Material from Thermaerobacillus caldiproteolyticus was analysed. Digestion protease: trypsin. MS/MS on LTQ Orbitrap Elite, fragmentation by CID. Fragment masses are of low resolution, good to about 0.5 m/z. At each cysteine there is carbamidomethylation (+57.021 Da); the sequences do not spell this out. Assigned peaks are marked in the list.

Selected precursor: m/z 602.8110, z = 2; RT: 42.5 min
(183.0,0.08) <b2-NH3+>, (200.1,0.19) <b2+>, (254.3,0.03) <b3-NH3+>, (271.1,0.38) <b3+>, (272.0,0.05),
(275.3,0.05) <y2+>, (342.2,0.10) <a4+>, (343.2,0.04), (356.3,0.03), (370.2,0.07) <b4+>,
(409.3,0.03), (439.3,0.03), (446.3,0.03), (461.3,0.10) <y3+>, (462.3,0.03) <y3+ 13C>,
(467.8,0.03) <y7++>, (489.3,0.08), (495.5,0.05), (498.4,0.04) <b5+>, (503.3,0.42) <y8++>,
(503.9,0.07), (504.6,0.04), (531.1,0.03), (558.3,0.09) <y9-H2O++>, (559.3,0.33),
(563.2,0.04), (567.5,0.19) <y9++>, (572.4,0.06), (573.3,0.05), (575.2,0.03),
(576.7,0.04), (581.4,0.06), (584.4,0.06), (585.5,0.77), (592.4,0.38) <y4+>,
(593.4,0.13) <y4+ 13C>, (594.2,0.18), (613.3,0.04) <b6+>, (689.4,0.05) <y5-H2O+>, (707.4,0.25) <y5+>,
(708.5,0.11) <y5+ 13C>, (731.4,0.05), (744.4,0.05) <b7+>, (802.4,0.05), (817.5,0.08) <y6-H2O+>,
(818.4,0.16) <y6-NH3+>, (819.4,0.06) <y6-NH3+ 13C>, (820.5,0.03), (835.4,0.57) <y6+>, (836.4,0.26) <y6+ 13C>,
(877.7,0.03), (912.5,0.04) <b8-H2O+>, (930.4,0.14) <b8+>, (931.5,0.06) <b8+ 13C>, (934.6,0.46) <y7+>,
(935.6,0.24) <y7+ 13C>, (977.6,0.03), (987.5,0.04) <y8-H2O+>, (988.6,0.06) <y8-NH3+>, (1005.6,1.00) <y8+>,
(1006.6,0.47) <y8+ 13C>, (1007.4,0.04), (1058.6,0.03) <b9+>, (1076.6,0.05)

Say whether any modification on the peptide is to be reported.
No, nothing to report.

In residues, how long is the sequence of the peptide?
It has 10 residues.

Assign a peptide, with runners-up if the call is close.
- AQAVQDMWKK	0.99

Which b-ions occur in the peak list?
b2, b3, b4, b5, b6, b7, b8 and b9.